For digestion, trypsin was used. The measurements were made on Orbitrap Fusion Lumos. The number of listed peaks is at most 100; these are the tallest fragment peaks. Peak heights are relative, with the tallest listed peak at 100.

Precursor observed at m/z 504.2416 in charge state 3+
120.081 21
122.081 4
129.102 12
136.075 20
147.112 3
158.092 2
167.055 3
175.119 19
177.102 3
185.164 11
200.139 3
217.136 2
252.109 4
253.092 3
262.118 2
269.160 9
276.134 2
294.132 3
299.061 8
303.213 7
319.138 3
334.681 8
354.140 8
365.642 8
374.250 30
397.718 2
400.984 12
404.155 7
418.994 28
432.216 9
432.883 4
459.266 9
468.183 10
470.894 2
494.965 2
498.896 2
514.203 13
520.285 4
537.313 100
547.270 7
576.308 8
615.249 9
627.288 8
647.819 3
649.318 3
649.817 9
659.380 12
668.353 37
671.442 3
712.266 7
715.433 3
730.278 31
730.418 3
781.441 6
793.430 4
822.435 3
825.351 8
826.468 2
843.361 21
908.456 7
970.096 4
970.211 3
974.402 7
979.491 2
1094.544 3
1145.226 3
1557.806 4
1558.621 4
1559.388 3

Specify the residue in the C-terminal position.
Arginine (R).

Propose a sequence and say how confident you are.
TDHNFDLMYAKR 0.99

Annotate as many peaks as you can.
120.081 (imm(F)), 136.075 (imm(Y)), 158.092 (y1-NH3), 175.119 (y1), 200.139 (int AK), 252.109 (int HN), 253.092 (int DH), 262.118 (int NF), 269.160 (y4^2+), 303.213 (y2), 334.681 (y5^2+), 354.140 (b3), 365.642 (b6^2+), 374.250 (y3), 432.216 (y10^3+), 468.183 (b4), 514.203 (int DHNF), 520.285 (y4-NH3), 537.313 (y4), 615.249 (b5), 647.819 (y10^2+), 668.353 (y5), 712.266 (b6-H2O), 730.278 (b6), 781.441 (y6), 825.351 (b7-H2O), 843.361 (b7), 974.402 (b8)